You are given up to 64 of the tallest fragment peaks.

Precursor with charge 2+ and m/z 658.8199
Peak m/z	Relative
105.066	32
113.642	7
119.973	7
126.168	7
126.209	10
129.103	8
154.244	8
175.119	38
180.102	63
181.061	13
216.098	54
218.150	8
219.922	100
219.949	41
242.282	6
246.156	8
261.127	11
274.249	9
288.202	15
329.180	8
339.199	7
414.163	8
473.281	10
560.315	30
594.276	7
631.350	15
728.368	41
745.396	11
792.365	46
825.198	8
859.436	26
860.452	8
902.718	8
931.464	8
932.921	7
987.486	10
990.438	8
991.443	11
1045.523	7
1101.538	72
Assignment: SQGGGANNASNLAR 99%
Calculated mass: 1315.6229 Da; Share of listed intensity explained: 39%; Backbone bonds with an ion: 9 of 13; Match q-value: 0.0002; Observed mass: 1315.625 Da; Stretches of unproven order: S1-Q2, G5-A6, N11-L12
Fragment matches: y1 175.119, b2 216.098, y2 246.156, y4 473.281, y5 560.315, y6 631.350, y7-NH3 728.368, y7 745.396, y8 859.436, y10 987.486, y12 1101.538

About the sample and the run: The sample was obtained from Drosophila melanogaster. Conditions of this sample: material: flight muscle. Proteins were cut into peptides with trypsin. Note that the data were acquired on Q Exactive HF with HCD fragmentation.